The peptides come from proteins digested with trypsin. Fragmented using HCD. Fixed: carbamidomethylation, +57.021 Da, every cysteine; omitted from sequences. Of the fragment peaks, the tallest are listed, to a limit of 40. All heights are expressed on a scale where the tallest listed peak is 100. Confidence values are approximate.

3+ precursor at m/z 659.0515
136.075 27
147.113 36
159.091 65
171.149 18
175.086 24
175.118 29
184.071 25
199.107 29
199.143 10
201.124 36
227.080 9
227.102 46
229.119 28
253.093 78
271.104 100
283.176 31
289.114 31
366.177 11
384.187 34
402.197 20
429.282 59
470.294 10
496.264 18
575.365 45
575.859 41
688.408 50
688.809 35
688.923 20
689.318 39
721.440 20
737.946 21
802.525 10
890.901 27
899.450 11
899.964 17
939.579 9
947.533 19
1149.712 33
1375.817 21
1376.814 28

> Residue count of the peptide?
Its length is 18 residues.

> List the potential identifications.
[+43.0058]-GTSIVVPEPLHFLLPGKK
Confidence: high

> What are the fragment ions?
147.11 is y1, 171.15 is int(VV-CO), 184.07 is b2-H2O, 199.11 is int(PE-CO), 199.14 is int(VV), 201.12 is int(SI), 227.10 is int(PE), 271.10 is b3-H2O, 283.18 is int(PGK), 289.11 is b3, 384.19 is b4-H2O, 402.20 is b4, 429.28 is y4, 470.29 is y8^2, 575.37 is y10^2, 688.41 is y12^2, 721.44 is int(PLHFLL), 737.95 is y13^2, 802.53 is y7, 939.58 is y8, 1149.71 is y10, 1375.82 is y12, 1376.81 is y12 M+1

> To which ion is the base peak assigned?
Peak m/z 271.104 -> b3-H2O: the first 3 residues (GTS), charge 1+ after loss of water.

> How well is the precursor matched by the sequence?
Against the calculated m/z of 659.0507, the error is +1.2 ppm.

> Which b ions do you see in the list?
b3 and b4.

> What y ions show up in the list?
y1, y4, y7, y8, y10, y12 and y13.